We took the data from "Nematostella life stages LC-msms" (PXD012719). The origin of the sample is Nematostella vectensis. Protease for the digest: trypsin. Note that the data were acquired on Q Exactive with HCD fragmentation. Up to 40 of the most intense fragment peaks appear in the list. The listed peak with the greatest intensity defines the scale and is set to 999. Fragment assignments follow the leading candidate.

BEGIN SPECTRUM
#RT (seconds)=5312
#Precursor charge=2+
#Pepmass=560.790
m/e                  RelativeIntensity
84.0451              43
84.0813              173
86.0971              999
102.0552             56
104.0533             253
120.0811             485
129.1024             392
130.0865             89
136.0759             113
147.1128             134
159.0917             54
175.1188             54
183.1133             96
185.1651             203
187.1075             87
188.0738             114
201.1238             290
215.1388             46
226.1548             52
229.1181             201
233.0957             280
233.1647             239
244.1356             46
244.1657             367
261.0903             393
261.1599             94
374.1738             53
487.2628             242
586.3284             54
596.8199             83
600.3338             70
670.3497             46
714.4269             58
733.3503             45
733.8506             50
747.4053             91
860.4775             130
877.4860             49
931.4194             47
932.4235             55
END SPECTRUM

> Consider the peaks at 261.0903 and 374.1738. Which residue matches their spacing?
That is a gap of 113.0835, so it matches leucine or isoleucine (L/I) (residue mass 113.0841).

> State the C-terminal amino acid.
It is lysine (K).

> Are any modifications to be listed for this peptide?
None.

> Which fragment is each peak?
147.1128 -> y1 | 244.1657 -> y2 | 600.3338 -> y6 | 747.4053 -> y7 | 261.0903 -> b2 | 374.1738 -> b3 | 129.1024 -> y1-H2O | 130.0865 -> y1-NH3 | 226.1548 -> y2-H2O | 233.0957 -> a2 | 233.1647 -> int LF-CO | 261.1599 -> int LF | 84.0451 -> Imm-E-H2O | 84.0813 -> Imm-K-NH3 | 86.0971 -> Imm-L/I | 102.0552 -> Imm-E | 104.0533 -> Imm-M | 120.0811 -> Imm-F

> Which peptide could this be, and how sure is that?
  MELFADAVPK (prob. 99%)

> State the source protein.
Peptidyl-prolyl cis-trans isomerase (NEMVEDRAFT_v1g165372, A7S1Q9), residues 25 to 34.

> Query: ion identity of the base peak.
The peak at m/z 86.0971 belongs to Imm-L/I, i.e. the immonium ion of leucine or isoleucine.

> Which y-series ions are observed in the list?
y1, y2, y6 and y7.